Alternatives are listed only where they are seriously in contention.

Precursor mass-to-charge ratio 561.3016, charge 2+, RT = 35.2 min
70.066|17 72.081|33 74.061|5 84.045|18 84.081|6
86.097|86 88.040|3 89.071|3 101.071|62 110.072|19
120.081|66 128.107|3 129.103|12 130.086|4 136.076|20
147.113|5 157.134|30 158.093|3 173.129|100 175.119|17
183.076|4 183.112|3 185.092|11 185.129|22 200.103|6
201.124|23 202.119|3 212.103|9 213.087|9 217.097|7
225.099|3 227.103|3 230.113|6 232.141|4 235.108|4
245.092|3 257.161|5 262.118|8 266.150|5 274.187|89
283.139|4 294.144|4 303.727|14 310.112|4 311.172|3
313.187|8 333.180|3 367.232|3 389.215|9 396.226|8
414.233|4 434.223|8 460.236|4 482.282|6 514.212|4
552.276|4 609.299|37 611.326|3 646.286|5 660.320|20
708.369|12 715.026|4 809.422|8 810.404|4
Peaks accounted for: 72.081 immonium V, 74.061 immonium T, 84.045 immonium Q-NH3, 86.097 immonium L/I, 88.040 immonium D, 101.071 immonium Q, 136.076 immonium Y, 157.134 a2, 158.093 y1-NH3, 173.129 int TV-CO, 175.119 y1, 183.112 int TV-H2O, 185.129 b2, 200.103 int AQ, 201.124 int TV, 202.119 int QT-CO, 212.103 int QT-H2O, 230.113 int QT, 257.161 y2-NH3, 274.187 y2, 313.187 b3, 389.215 y3, 396.226 b4-H2O, 414.233 b4, 460.236 y8-H2O²⁺, 552.276 y4, 609.299 y5, 708.369 y6, 809.422 y7
Match: LAQTVGYDVR, 99%
PTMs: none; Formula: C49H80N14O16; Precursor mass error: +0.9 ppm; Backbone bonds with an ion: 8 of 9; Protein: 5'-nucleotidase family (UshA) (R53137_KAKDMLNK_00799, A0ABN9YRJ7); Position in protein: 83-92; Neutral mass: 1120.589 Da

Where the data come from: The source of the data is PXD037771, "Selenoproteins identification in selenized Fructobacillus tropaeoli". This one is from Fructobacillus tropaeoli. Sample conditions: strain: CRL 2034; material: cell-free extract; medium: MRSf; time: 24 h growth; extract: size-exclusion chromatography selenium peak fraction, trypsin digest. Peptides were generated by digestion with trypsin. Data were collected with HCD fragmentation on Q Exactive HF.